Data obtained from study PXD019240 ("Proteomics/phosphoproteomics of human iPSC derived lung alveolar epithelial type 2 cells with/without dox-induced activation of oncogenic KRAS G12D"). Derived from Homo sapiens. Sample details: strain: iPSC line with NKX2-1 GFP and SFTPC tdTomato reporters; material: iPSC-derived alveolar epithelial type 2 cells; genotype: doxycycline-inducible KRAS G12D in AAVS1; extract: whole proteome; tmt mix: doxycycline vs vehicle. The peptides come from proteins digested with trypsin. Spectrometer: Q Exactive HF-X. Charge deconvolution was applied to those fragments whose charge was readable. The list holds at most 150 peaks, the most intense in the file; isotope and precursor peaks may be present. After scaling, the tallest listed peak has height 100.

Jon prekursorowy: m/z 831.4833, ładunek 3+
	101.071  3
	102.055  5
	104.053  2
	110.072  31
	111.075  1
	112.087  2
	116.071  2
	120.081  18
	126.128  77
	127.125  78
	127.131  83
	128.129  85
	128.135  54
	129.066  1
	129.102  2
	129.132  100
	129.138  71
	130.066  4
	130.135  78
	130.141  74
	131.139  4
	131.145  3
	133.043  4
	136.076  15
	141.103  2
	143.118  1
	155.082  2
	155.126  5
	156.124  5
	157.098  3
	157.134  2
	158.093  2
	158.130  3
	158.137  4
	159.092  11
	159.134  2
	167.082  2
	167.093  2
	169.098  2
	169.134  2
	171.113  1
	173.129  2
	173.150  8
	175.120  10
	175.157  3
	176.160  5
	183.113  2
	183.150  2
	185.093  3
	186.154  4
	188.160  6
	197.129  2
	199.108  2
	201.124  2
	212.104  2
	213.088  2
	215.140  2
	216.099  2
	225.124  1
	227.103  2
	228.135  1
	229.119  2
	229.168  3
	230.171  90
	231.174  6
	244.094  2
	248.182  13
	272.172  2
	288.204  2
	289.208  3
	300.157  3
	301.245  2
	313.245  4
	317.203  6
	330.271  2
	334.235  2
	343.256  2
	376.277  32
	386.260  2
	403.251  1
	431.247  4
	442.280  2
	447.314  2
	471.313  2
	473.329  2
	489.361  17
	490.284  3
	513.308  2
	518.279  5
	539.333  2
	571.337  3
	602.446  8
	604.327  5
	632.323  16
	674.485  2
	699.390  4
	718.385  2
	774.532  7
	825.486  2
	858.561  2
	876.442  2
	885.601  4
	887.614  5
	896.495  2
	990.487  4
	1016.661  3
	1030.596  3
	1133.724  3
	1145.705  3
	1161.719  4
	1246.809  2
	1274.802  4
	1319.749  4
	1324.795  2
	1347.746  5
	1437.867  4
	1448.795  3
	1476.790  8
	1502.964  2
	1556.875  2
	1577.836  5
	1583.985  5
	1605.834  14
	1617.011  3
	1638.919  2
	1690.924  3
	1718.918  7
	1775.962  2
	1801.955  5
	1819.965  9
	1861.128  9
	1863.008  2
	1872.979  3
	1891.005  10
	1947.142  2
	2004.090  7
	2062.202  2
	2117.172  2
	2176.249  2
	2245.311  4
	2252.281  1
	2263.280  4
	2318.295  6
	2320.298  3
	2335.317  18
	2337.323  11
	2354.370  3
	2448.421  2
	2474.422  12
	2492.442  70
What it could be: {"(tmt)-SNSNPFNK(tmt)EELTAILK(tmt)": 0.99}
Mods: a TMT 6/10/11-plex tag on the N-terminus, a TMT 6/10/11-plex tag on K8 and a TMT 6/10/11-plex tag on K16; Molecular formula: C103[13C]12H189N24[15N]3O33; Theoretical neutral mass: 2491.4255 Da; Explained intensity: 77%; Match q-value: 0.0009; Protein match: Chromodomain-helicase-DNA-binding protein 2 (CHD2, O14647); Location: 958-973; Stretches of unproven order: P5-F6
Fragment assignments: 102.055: immonium E; 120.081: immonium F; 126.128: reporter ion; 127.125: reporter ion; 127.131: reporter ion; 128.129: reporter ion; 128.135: reporter ion; 129.132: reporter ion; 129.138: reporter ion; 130.135: reporter ion; 130.141: reporter ion; 131.139: reporter ion; 131.145: reporter ion; 230.171: tag ion; 231.174: tag ion isotope; 289.208: a1; 317.203: b1; 376.277: y1; 403.251: a2; 431.247: b2; 489.361: y2; 490.284: a3; 518.279: b3; 602.446: y3; 604.327: a4; 632.323: b4; 774.532: y5; 825.486: precursor-H2O+++; 876.442: b6; 887.614: y6; 990.487: b7; 1016.661: y7; 1145.705: y8; 1319.749: a8; 1347.746: b8; 1448.795: a9; 1476.790: b9; 1502.964: y9; 1577.836: a10; 1605.834: b10; 1617.011: y10; 1690.924: a11; 1718.918: b11; 1801.955: b12-H2O; 1819.965: b12; 1861.128: y12; 1863.008: a13; 1872.979: b13-H2O; 1891.005: b13; 2004.090: b14; 2062.202: y14; 2117.172: b15; 2176.249: y15; 2492.442: precursor